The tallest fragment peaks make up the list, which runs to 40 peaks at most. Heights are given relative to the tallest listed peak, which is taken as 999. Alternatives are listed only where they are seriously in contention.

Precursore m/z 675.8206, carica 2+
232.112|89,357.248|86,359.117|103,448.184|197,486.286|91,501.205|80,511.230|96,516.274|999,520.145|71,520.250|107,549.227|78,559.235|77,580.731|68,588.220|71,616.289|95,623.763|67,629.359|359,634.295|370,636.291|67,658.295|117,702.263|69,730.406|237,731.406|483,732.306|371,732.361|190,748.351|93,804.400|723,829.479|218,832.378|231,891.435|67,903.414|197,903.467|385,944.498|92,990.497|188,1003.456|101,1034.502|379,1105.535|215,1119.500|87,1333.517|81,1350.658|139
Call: TSGAMVAVNC[Carbamidomethyl]NVK - fairly high, 90%
Elemental formula: C54H95N17O19S2; Intensity explained: 30%; Bond coverage: 6 of 12; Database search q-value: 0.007; Neutral mass: 1349.627 Da
Fragment matches:
232.112|89 <?>,357.248|86 <?>,359.117|103 <?>,448.184|197 <b5>,486.286|91 <?>,501.205|80 <?>,511.230|96 <?>,516.274|999 <?>,520.145|71 <?>,520.250|107 <y4>,549.227|78 <?>,559.235|77 <?>,580.731|68 <?>,588.220|71 <?>,616.289|95 <?>,623.763|67 <?>,629.359|359 <?>,634.295|370 <y5>,636.291|67 <?>,658.295|117 <?>,702.263|69 <?>,730.406|237 <?>,731.406|483 <?>,732.306|371 <?>,732.361|190 <?>,748.351|93 <?>,804.400|723 <y7>,829.479|218 <?>,832.378|231 <?>,891.435|67 <?>,903.414|197 <?>,903.467|385 <y8>,944.498|92 <?>,990.497|188 <?>,1003.456|101 <?>,1034.502|379 <y9>,1105.535|215 <y10>,1119.500|87 <?>,1333.517|81 <?>,1350.658|139 <?>
Probably mixed in: DQDC[Carbamidomethyl]VTLPANSK, charge 2, m/z 674.31; its peaks: 359.117 b3 | 516.274 y5 | 629.359 y6 | 730.406 y7 | 829.479 y8

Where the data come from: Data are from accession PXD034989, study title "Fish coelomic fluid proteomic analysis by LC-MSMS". enzyme=trypsin. Instrument = timsTOF Pro.